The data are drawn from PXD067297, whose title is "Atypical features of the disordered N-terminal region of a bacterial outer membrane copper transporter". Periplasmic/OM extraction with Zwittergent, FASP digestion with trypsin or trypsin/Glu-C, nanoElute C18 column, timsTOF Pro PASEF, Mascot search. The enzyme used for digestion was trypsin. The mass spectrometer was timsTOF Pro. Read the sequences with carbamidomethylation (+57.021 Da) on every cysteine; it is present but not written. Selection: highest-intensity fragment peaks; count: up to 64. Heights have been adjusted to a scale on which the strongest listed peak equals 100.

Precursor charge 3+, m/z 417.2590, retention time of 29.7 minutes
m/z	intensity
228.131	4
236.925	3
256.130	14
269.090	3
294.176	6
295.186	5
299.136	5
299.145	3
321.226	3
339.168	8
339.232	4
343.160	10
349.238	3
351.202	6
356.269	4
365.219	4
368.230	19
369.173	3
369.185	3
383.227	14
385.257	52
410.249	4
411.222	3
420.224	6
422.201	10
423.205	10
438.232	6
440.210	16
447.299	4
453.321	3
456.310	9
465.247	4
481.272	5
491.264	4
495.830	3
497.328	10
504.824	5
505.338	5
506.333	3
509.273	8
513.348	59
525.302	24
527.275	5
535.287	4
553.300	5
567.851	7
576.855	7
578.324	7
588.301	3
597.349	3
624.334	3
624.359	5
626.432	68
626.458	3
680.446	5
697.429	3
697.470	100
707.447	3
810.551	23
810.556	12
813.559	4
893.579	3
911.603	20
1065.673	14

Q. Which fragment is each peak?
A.
385.257: y3
513.348: y4
626.432: y5
697.470: y6
349.238: y6^2
810.556: y7
911.603: y8
456.310: y8^2
504.824: y9^2
1065.673: y10
576.855: y11^2
339.168: b4
440.210: b5
553.300: b6
624.334: b7
368.230: y3-17
680.446: y6-17
893.579: y8-18
447.299: y8-18^2
495.830: y9-18^2
567.851: y11-18^2
422.201: b5-18
535.287: b6-18
525.302: a6
256.130: int. GPT
343.160: int. SGPT
383.227: int. PTIA

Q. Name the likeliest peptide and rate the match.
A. PSGPTIALKPIR
Posterior probability: 99%
Alternative assignments: none found

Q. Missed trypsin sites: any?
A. Zero missed sites.